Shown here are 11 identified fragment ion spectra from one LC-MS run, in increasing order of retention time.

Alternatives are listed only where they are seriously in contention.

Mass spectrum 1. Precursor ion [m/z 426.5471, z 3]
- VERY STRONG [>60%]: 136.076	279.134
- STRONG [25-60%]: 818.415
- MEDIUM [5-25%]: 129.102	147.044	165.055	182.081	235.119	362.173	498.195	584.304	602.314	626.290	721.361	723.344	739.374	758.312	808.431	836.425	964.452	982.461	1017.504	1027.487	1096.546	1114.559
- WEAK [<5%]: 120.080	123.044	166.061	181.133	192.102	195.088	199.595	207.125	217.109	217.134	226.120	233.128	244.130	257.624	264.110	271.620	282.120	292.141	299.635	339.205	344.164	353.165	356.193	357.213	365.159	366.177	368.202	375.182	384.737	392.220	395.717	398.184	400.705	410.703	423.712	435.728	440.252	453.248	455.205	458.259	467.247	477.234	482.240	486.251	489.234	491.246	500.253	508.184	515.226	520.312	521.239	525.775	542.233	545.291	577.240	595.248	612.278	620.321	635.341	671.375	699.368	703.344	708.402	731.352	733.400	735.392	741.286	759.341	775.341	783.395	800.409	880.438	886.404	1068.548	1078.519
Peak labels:
y(1)+	182.081
y(2)+	279.134
y(3)+	392.220
y(4)+	520.312
y(5)+	635.341
y(8)+	880.438
y(9)+	1017.504
y(10)+	1114.559
b(3)+	398.184
b(3)++	199.595
b(4)+	455.205
b(5)+	542.233
b(5)++	271.620
b(7)+	758.312
b(8)+	886.404
b(9)++	500.253
b(10)+	1096.546
b(9)-NH3+	982.461
b(9)-H2O++	491.246
b(10)-H2O+	1078.519
a(2)+	233.128
a(10)+	1068.548
int HG	195.088
int PH-CO	207.125
int PH	235.119
int DK	244.130
int HGS-H2O	264.110
int HGS	282.120
int PHG	292.141
int DKL	357.213
int TDKL	458.259
int PHGSTD	595.248
immonium Y	136.076
Best match: YPHGSTDKLPY
How sure: 99%
Elemental formula: C59H84N14O18; Error: +8.3 ppm; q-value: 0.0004

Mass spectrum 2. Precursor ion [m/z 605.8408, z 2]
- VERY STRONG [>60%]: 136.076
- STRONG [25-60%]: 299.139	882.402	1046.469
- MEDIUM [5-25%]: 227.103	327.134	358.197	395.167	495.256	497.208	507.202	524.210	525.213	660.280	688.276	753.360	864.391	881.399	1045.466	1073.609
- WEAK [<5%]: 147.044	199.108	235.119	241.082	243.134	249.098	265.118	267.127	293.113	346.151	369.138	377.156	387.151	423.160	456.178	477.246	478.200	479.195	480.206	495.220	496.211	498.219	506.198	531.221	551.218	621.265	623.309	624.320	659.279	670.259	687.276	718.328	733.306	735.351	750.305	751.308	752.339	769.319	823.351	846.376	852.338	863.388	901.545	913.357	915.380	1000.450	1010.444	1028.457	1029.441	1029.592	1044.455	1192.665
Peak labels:
y(9)+	1073.609
b(2)+	235.119
b(8)+	901.545
b(9)+	1029.592
y(2)-NH3+	293.113
immonium Y	136.076
Best match: HPVRVNVVQY
How sure: 90%
Elemental formula: C55H87N17O14; Error: +4.3 ppm; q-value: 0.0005
Looks chimeric with: YYEEQHPEL, charge 2, m/z 604.27; its peaks: b(2)+ 327.134, y(3)+ 358.197, b(3)+ 456.178, y(4)+ 495.256, y(7)+ 881.399

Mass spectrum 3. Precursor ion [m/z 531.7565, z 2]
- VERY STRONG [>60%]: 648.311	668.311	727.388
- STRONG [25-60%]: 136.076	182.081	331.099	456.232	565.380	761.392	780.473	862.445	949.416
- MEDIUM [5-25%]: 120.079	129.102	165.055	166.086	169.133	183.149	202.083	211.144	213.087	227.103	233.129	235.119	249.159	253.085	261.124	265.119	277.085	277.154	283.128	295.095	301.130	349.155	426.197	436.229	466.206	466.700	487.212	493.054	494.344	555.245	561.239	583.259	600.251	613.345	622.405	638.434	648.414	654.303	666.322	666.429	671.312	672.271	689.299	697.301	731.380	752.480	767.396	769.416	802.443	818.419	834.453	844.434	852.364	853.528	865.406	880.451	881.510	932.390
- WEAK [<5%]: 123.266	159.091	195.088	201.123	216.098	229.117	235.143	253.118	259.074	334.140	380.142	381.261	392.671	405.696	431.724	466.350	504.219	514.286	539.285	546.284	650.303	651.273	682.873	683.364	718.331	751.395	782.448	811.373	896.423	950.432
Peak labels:
y(1)+	166.086
y(2)+	253.118
y(4)+	504.219
y(5)+	561.239
y(6)+	689.299
y(7)+	852.364
y(8)+	949.416
b(2)+	211.144
b(7)++	405.696
y(6)-NH3+	672.271
y(8)-NH3+	932.390
y(8)-H2O++	466.206
y(8)-NH3++	466.700
a(2)+	183.149
immonium F	120.079
immonium Y	136.076
Best match: LPYQGHNSF
How sure: 99%
Elemental formula: C49H67N13O14; Error: +5.1 ppm; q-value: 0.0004

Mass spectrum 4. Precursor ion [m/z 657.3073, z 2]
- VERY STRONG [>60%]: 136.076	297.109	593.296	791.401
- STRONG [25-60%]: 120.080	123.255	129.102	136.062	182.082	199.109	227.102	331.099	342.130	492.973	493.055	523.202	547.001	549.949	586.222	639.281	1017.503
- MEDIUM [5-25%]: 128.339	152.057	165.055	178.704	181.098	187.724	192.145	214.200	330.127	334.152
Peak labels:
y(1)+	182.082
y(2)+	297.109
y(4)+	523.202
b(7)+	791.401
b(9)+	1017.503
int PED	342.130
immonium Y	136.076
Best match: LPEHISNPEDY
How sure: 90%
Elemental formula: C58H84N14O21; Error: +4.9 ppm; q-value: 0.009

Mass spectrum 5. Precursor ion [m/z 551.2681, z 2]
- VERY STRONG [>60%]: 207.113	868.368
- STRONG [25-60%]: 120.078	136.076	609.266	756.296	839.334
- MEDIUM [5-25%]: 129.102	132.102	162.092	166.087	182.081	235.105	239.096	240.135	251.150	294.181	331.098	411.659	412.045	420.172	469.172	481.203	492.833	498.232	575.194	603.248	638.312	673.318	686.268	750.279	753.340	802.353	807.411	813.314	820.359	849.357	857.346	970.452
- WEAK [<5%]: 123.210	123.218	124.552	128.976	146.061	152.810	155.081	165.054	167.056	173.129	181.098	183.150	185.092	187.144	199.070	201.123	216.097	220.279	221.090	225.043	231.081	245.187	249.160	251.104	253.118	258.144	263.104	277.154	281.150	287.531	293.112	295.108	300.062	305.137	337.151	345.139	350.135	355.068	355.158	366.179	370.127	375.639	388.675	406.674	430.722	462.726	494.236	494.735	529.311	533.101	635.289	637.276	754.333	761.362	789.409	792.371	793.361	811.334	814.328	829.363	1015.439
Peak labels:
y(1)+	132.102
y(2)+	245.187
b(2)+	251.150
b(3)+	366.179
b(4)+	481.203
b(5)+	609.266
b(5)++	305.137
b(6)+	756.296
b(7)+	857.346
b(7)-H2O+	839.334
b(7)-H2O++	420.172
Best match: HLDDQM[Oxidation]TLL
How sure: 99%
Elemental formula: C46H76N12O17S; Error: +4.0 ppm; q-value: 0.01
Looks chimeric with: SFDDTNEKF, charge 2, m/z 551.74; its peaks: y(1)+ 166.087, y(2)+ 294.181, b(3)+ 350.135, y(5)+ 638.312, y(6)+ 753.340, y(7)+ 868.368, y(8)+ 1015.439

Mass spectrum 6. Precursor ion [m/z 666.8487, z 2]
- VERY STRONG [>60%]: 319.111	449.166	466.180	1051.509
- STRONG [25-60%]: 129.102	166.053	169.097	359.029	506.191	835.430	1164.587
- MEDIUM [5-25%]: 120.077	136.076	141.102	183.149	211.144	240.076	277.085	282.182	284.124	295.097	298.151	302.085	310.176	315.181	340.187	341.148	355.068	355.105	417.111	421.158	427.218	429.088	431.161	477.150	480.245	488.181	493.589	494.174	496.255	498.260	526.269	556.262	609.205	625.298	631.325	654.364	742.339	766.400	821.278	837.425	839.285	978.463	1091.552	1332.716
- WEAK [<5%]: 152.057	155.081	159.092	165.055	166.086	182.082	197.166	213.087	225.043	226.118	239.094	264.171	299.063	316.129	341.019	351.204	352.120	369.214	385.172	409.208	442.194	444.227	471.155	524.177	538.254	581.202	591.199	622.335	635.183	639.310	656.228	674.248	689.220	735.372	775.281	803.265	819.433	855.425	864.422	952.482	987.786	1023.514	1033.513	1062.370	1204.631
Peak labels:
y(1)+	182.082
y(2)+	310.176
y(3)+	496.255
y(4)+	625.298
y(6)+	835.430
y(8)+	1051.509
y(9)+	1164.587
y(10)++	631.325
b(2)+	169.097
b(3)+	282.182
b(4)+	369.214
b(5)+	498.260
b(8)+	837.425
b(9)+	1023.514
b(3)-H2O+	264.171
b(4)-H2O+	351.204
b(5)-H2O+	480.245
b(8)-H2O+	819.433
a(2)+	141.102
int EPI	340.187
int PISE	427.218
int EWK	444.227
int PIEW	526.269
int PIEWK	654.364
immonium Y	136.076
immonium W	159.092
Best match: APISEPIEWKY
How sure: 99%
Elemental formula: C64H93N13O18; Error: +5.0 ppm; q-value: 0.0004

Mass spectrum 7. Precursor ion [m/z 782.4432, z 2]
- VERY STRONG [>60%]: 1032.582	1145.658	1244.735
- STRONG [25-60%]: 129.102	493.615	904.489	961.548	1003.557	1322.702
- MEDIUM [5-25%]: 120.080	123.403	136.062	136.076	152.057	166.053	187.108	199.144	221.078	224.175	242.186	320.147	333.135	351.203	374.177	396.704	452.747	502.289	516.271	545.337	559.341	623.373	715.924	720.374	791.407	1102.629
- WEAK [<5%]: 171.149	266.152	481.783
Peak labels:
y(2)+	221.078
y(3)+	320.147
y(13)+	1322.702
b(2)+	242.186
b(9)+	961.548
b(10)+	1032.582
b(11)+	1145.658
b(12)+	1244.735
b(14)++	715.924
b(2)-H2O+	224.175
int VV-CO	171.149
int SV	187.108
int VV	199.144
Best match: KLPSVEGLHAIVVSD
How sure: 99%
Elemental formula: C70H118N18O22; Error: +3.2 ppm; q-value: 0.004

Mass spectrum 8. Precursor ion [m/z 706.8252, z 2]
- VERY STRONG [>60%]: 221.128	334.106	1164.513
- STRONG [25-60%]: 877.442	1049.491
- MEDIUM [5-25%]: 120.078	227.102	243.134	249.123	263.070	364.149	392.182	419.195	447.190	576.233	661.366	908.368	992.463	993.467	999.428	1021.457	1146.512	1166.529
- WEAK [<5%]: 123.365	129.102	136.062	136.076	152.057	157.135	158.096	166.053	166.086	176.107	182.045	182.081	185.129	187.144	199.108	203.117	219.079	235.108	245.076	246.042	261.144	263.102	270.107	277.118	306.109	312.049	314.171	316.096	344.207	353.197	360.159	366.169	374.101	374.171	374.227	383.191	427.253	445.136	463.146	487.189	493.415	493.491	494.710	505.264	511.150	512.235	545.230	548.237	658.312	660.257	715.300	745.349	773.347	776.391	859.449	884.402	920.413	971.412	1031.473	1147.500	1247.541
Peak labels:
y(1)+	166.086
y(3)+	392.182
y(4)+	505.264
y(5)+	661.366
y(6)+	776.391
y(7)+	877.442
y(8)+	992.463
y(9)+	1049.491
y(10)+	1164.513
b(2)+	249.123
b(3)+	364.149
b(8)+	908.368
b(9)+	1021.457
b(11)+	1247.541
y(2)-H2O+	277.118
y(3)-H2O+	374.171
y(9)-H2O+	1031.473
y(10)-H2O+	1146.512
y(10)-NH3+	1147.500
a(2)+	221.128
a(9)+	993.467
int PE-CO	199.108
int PE	227.102
int FD-CO	235.108
int FD	263.102
Best match: TFDGDTDRLPEF
How sure: 99%
Elemental formula: C62H89N15O23; Error: +7.3 ppm; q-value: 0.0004

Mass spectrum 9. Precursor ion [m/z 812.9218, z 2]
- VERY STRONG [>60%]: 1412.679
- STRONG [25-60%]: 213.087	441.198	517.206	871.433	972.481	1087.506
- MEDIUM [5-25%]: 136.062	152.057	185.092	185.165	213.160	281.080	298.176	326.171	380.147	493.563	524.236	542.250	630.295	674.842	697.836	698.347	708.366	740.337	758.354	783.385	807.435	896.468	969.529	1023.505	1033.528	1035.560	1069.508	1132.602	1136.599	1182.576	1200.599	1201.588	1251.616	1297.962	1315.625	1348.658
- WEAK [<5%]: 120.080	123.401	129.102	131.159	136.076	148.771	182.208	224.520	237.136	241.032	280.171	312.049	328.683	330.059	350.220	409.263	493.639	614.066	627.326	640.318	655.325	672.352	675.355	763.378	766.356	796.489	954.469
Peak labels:
y(2)+	281.080
y(3)+	380.147
y(4)+	517.206
y(5)+	630.295
y(6)+	758.354
y(7)+	871.433
y(8)+	972.481
y(9)+	1087.506
y(10)+	1200.599
y(11)+	1315.625
y(12)+	1412.679
y(13)++	763.378
b(2)+	213.160
y(6)-H2O+	740.337
y(7)-CH4SO+	807.435
y(8)-H2O+	954.469
y(9)-CH4SO+	1023.505
y(9)-H2O+	1069.508
y(10)-CH4SO+	1136.599
y(10)-H2O+	1182.576
y(11)-CH4SO+	1251.616
y(12)-H2O++	697.836
a(2)+	185.165
int PD-CO	185.092
int PD	213.087
int HV	237.136
int LPD	326.171
int IHV	350.220
int PDID	441.198
int PDIDT	542.250
int PDIDTL	655.325
Best match: VLPDIDTLQIHVM[Oxidation]D
How sure: 99%
Elemental formula: C71H117N17O24S; Error: +6.9 ppm; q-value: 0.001

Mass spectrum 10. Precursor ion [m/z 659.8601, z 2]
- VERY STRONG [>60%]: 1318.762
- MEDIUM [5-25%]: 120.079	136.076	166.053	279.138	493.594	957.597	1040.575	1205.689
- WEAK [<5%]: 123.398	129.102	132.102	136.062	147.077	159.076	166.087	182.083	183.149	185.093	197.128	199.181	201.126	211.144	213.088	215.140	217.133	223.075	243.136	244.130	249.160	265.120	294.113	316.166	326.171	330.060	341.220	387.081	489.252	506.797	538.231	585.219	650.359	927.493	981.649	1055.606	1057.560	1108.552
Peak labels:
y(1)+	166.053
y(2)+	279.138
b(2)+	211.144
b(3)+	326.171
b(8)+	927.493
b(9)+	1040.575
y(2)-CH4SO+	215.140
a(2)+	183.149
Best match: LPDWKSSLILM[Oxidation]
How sure: 90%
Elemental formula: C61H99N13O17S; Error: +4.1 ppm; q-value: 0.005

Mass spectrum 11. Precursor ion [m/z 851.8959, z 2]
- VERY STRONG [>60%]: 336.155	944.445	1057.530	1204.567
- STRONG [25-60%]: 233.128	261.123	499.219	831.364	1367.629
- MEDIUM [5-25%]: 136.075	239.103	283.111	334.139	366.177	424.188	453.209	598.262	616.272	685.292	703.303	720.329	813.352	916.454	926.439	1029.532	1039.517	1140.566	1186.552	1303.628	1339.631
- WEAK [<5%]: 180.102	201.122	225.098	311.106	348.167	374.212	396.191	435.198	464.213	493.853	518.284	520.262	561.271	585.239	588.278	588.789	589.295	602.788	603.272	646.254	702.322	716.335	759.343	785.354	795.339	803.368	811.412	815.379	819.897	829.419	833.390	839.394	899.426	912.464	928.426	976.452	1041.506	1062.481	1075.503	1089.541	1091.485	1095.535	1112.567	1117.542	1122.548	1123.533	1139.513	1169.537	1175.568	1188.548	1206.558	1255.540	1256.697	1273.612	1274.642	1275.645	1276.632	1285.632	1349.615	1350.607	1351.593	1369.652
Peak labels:
y(2)+	239.103
y(3)+	336.155
y(4)+	499.219
y(5)+	646.254
y(6)+	759.343
b(3)+	366.177
b(4)+	453.209
b(5)+	616.272
b(6)+	703.303
b(7)+	831.364
b(8)+	944.445
b(9)+	1057.530
b(10)+	1204.567
b(10)++	602.788
b(11)+	1367.629
y(11)-CH4SO+	1273.612
b(3)-H2O+	348.167
b(4)-H2O+	435.198
b(5)-H2O+	598.262
b(6)-H2O+	685.292
b(7)-H2O+	813.352
b(8)-H2O+	926.439
b(8)-NH3++	464.213
b(9)-H2O+	1039.517
b(9)-H2O++	520.262
b(10)-CH4SO+	1140.566
b(10)-H2O+	1186.552
b(11)-CH4SO+	1303.628
b(11)-H2O+	1349.615
b(11)-NH3+	1350.607
a(2)+	201.122
a(5)+	588.278
a(7)+	803.368
a(8)+	916.454
a(9)+	1029.532
a(11)+	1339.631
prec-CH4SO++	819.897
int HS	225.098
int YP-CO	233.128
int YP	261.123
int M[Oxidation]Y-CO	283.111
int M[Oxidation]Y	311.106
int LLM[Oxidation]	374.212
int LM[Oxidation]Y	424.188
immonium Y	136.075
Best match: DLHSYSQLLM[Oxidation]YPYG
How sure: 99%
Elemental formula: C78H111N17O24S; Error: +3.7 ppm; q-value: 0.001

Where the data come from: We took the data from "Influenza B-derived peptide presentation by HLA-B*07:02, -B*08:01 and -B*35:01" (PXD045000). This sample is of Homo sapiens origin. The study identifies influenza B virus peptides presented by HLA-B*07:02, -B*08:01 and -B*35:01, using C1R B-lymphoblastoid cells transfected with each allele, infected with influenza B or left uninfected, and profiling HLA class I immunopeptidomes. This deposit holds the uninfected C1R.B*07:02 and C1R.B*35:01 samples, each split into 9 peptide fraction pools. Protease: none. MS used: Q Exactive.